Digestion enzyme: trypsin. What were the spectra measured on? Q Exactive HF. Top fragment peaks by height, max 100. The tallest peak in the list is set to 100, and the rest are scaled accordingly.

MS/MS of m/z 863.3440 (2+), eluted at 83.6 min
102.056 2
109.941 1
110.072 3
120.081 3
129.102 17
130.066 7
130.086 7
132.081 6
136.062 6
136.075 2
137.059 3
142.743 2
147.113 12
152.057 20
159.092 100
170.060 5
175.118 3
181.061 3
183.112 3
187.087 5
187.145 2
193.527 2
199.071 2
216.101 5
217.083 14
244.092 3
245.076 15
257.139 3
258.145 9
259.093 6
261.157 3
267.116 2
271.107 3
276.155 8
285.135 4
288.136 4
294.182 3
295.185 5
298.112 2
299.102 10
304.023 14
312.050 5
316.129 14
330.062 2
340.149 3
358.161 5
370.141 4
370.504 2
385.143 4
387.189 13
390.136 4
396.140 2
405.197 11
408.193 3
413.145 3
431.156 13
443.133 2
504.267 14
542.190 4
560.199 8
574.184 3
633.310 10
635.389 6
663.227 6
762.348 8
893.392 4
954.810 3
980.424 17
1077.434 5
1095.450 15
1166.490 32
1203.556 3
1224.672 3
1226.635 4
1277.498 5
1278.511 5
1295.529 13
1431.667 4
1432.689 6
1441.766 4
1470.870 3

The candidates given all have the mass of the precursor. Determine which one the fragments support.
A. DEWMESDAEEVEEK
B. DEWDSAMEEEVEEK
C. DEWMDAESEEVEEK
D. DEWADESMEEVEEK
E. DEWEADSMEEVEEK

E fits best. The matched b and y ions number 9 for A, 9 for B, 9 for C, 11 for D and 14 for E.

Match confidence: 0.99
Assignments:
159.092 → imm W
1166.490 → y10
129.102 → y1-H2O
980.424 → y8
245.076 → b2
1095.450 → y9
217.083 → a2
504.267 → y4
316.129 → int. EW
431.156 → b3
387.189 → y3-H2O
1295.529 → y11
147.113 → y1
405.197 → y3
633.310 → y5
258.145 → y2-H2O
276.155 → y2
762.348 → y6
560.199 → b4
130.086 → y1-NH3
259.093 → int. EE
1278.511 → y11-NH3
1077.434 → y9-H2O
358.161 → int. EEV
288.136 → int. EW-CO
893.392 → y7
542.190 → b4-H2O
390.136 → int. MEE
340.149 → int. EEV-H2O
413.145 → b3-H2O
102.056 → imm E